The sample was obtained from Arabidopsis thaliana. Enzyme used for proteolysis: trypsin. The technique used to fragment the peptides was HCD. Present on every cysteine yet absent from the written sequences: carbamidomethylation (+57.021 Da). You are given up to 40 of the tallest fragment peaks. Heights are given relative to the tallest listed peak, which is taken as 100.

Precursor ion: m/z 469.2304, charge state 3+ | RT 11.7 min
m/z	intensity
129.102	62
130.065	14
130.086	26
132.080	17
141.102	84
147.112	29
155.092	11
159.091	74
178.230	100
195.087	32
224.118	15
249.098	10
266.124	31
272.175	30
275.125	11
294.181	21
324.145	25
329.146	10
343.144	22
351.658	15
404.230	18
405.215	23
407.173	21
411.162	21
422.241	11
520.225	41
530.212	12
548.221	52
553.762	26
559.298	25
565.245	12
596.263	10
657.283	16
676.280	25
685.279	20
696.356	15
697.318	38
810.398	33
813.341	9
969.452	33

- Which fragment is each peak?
  * 147.11 = y1
* 294.18 = y2
* 422.24 = y3
* 559.30 = y4
* 696.36 = y5
* 969.45 = y8
* 553.76 = y9(2+)
* 129.10 = y1-18
* 130.09 = y1-17
* 404.23 = y3-18
* 405.22 = y3-17
* 272.18 = a2
* 411.16 = int HGSE
* 159.09 = imm W

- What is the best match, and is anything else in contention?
  1. IWHGSEHHQFK (0.99)

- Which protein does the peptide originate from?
  Methylcrotonoyl-CoA carboxylase subunit alpha, mitochondrial (MCCA, Q42523), residues 627 to 637 (not unique: other genes encoding it, 2).

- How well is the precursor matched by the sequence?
  The expected m/z is 469.2302, making the error +0.5 ppm.